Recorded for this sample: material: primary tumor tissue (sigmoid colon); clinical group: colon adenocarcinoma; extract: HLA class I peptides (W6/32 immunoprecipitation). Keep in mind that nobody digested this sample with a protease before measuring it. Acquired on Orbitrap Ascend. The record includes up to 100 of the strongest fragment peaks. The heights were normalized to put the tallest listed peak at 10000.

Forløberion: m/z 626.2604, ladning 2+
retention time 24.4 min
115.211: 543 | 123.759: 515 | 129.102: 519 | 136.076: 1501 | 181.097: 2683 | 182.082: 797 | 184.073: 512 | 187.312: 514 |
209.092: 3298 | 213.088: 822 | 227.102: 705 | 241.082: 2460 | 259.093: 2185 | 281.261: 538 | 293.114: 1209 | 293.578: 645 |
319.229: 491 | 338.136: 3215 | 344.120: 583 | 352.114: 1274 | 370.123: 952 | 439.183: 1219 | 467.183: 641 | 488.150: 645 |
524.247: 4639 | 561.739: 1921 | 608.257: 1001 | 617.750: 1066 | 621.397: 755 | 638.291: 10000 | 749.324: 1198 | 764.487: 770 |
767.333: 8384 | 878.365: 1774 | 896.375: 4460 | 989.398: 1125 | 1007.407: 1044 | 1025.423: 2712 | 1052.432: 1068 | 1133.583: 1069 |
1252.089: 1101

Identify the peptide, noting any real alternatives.
EPEEENGREY [firm, 99%]

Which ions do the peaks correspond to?
imm. Y = 136.076; y1 = 182.082; b2-H2O = 209.092; b2 = 227.102; EE-H2O internal = 241.082; EE internal = 259.093; y2-H2O = 293.114; b3-H2O = 338.136; b4-H2O = 467.183; y4 = 524.247; y9(2+) = 561.739; p-NH3(2+) = 617.750; y5 = 638.291; y6-H2O = 749.324; y6 = 767.333; y7-H2O = 878.365; y7 = 896.375; y8-H2O = 1007.407; y8 = 1025.423; b9-H2O = 1052.432

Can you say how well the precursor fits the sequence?
From the calculated m/z, 626.2598, an error of +0.9 ppm follows.

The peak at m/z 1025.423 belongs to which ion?
Assignment for m/z 1025.423: y8, i.e. the last 8 residues (EEENGREY), charge 1+.

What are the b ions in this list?
b2.

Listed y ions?
y1, y4, y5, y6, y7, y8 and y9.